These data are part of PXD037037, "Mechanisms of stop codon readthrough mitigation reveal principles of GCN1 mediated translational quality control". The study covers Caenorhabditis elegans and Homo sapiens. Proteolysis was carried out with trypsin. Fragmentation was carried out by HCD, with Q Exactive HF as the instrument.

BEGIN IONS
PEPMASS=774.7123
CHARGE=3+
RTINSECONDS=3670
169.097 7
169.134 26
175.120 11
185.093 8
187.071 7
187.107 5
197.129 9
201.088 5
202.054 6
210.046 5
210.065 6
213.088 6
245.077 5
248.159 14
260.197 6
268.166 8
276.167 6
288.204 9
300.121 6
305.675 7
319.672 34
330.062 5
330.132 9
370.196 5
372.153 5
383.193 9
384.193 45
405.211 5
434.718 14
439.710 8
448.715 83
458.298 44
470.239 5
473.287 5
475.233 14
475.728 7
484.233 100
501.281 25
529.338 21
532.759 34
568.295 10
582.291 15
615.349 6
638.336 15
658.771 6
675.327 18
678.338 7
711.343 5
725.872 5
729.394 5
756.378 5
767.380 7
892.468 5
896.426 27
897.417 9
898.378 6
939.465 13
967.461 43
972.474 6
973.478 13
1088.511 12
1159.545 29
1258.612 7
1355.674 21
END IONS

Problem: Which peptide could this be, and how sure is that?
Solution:
* RVSSAHEEAPVADAEEDAPLTK 0.99

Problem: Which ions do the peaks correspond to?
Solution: [(248.159, "y2 +TK"), (458.298, "y4 +PL"), (529.338, "y5 +A"), (973.478, "y9"), (1088.511, "y10 +D"), (1159.545, "y11 +A"), (1258.612, "y12 +V"), (1355.674, "y13 +P"), (678.338, "y13++"), (501.281, "b5"), (638.336, "b6 +H"), (319.672, "b6++"), (767.380, "b7 +E"), (384.193, "b7++"), (896.426, "b8 +E"), (448.715, "b8++"), (967.461, "b9 +A"), (484.233, "b9++"), (532.759, "b10++ +P"), (582.291, "b11++ +V"), (675.327, "b13++ +AD"), (756.378, "y7-NH3"), (439.710, "b8-H2O++"), (475.233, "b9-H2O++"), (939.465, "a9"), (169.097, "int(AP)"), (169.134, "int(PV-CO)"), (187.071, "int(AD)"), (187.107, "int(VS)"), (197.129, "int(PV)"), (201.088, "int(EA)"), (245.077, "int(ED)"), (268.166, "int(APV)"), (330.132, "int(EEA)"), (383.193, "int(PVAD)")]

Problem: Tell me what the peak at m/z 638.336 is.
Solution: You are looking at b6 at m/z 638.336, which corresponds to the first 6 residues (RVSSAH), charge 1+.